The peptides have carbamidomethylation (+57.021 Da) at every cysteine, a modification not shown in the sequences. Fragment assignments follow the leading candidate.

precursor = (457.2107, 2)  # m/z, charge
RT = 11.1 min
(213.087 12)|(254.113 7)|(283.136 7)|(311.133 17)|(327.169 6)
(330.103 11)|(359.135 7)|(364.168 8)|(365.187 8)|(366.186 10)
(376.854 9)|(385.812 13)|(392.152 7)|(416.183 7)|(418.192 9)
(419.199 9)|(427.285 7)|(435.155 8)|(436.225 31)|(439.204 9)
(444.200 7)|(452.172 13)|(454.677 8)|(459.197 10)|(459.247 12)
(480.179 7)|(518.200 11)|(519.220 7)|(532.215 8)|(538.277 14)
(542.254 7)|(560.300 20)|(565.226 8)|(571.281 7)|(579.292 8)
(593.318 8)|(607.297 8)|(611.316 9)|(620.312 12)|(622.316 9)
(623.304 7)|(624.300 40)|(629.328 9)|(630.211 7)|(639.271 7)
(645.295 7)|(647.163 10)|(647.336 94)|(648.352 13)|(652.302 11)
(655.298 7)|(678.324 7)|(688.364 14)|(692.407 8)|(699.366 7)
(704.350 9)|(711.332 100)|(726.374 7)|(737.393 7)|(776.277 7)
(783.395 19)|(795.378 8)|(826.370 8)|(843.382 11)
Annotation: 365.187 y3 | 436.225 y4 | 624.300 y6 | 711.332 y7 | 419.199 y4-NH3 | 560.300 y6-CH4SO | 647.336 y7-CH4SO | 359.135 b4-H2O
Putative peptide: AMSSTAAM[+15.9949]K (prob. 99%)
Molecular formula: C35H64N10O14S2
Monoisotopic mass: 912.4045 Da
Precursor mass error: +2.6 ppm
Share of listed intensity explained: 38%
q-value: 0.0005
Protein match: UDP-N-acetylglucosamine 4,6-dehydratase (CCNA_00233, A0A0H3C4S3)
Position in protein: 255-263
Species: Caulobacter vibrioides
Measured neutral mass: 912.407 Da
Residues whose order the peaks leave open: A1-M2, S4-T5, A7-K9

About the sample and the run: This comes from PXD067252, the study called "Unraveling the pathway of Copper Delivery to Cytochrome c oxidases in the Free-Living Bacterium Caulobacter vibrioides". The sample material stems from Caulobacter vibrioides NA1000. Recorded for this sample: strain: NA1000; material: whole cells. For digestion, trypsin was used. The measurements were made on timsTOF Pro.